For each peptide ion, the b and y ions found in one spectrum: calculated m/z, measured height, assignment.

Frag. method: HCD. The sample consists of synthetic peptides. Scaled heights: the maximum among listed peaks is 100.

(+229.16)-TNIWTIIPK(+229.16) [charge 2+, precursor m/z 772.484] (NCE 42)
331.22 14 = b1
376.28 15 = y1
445.26 43 = b2
473.33 100 = y2
558.34 30 = b3
586.41 13 = y3
699.50 3 = y4
744.42 16 = b4
800.54 4 = y5
845.47 32 = b5
958.56 14 = b6
986.62 2 = y6
1071.64 6 = b7

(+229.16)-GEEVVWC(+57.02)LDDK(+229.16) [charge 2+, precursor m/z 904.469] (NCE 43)
287.19 12 = b1
376.28 49 = y1
416.23 32 = b2
491.30 22 = y2
545.28 100 = b3
606.33 7 = y3
644.35 54 = b4
719.41 5 = y4
743.41 25 = b5
879.44 4 = y5
929.49 4 = b6
1065.52 4 = y6
1089.52 1 = b7
1164.59 1 = y7

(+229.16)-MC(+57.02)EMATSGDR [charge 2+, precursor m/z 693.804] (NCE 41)
175.12 100 = y1
290.15 4 = y2
347.17 8 = y3
361.21 28 = b1
434.20 14 = y4
521.24 26 = b2
535.25 11 = y5
606.28 15 = y6
650.28 97 = b3
737.32 32 = y7
781.32 72 = b4
852.36 42 = b5
866.37 15 = y8
953.41 15 = b6
1026.40 34 = y9
1040.44 4 = b7
1097.46 3 = b8